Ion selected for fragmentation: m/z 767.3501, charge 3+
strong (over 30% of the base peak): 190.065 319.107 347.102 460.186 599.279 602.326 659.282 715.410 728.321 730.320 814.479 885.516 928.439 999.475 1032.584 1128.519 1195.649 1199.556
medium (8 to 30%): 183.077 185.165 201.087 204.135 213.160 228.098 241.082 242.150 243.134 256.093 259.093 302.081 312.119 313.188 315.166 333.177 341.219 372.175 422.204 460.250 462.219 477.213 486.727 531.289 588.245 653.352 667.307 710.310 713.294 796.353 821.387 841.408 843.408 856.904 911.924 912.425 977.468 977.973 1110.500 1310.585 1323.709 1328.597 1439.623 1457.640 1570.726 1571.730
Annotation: y2 at 204.14 | y3 at 333.18 | y4 at 462.22 | y5 at 599.28 | y6 at 728.32 | y7 at 841.41 | y8 at 928.44 | y9 at 999.48 | y10 at 1128.52 | y11 at 1199.56 | y12 at 1328.60 | y13 at 1457.64 | y14 at 1570.73 | y15++ at 821.39 | y16++ at 856.90 | y18++ at 977.47 | b2 at 347.10 | b3 at 460.19 | b4 at 588.25 | b5 at 659.28 | b6 at 730.32 | b7 at 843.41 | y3-H2O at 315.17 | y6-H2O at 710.31 | y10-H2O at 1110.50 | y12-H2O at 1310.59 | y13-H2O at 1439.62 | y17-H2O++ at 911.92 | y17-NH3++ at 912.43 | b6-NH3 at 713.29 | a1 at 190.07 | a2 at 319.11 | int EA-H2O at 183.08 | int EA at 201.09 | int EE-H2O at 241.08 | int LQ at 242.15 | int EL at 243.13 | int EE at 259.09 | int LQA at 313.19 | int LEE at 372.18 | y18++ isotope at 977.97 | y14 isotope at 1571.73
Peptide: [Carbamidomethyl]-C[Carbamidomethyl]ELQAALEEAEASLEHEEGK
Posterior probability: 75%
Alternatives: C[Carbamidomethyl]E[Carbamidomethyl]LQAALEEAEASLEHEEGK, 5%; C[Carbamidomethyl]E[Carbamidomethyl]IQAALEEAEASLEHEEGK, 5%

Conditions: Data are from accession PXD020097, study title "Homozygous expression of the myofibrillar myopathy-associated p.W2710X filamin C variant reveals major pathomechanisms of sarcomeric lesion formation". Sample: Mus musculus. Sample conditions: material: soleus muscle fiber sarcoplasm, laser-microdissected; extract: tryptic digest. Proteolytic enzyme: trypsin. Measured on Q Exactive.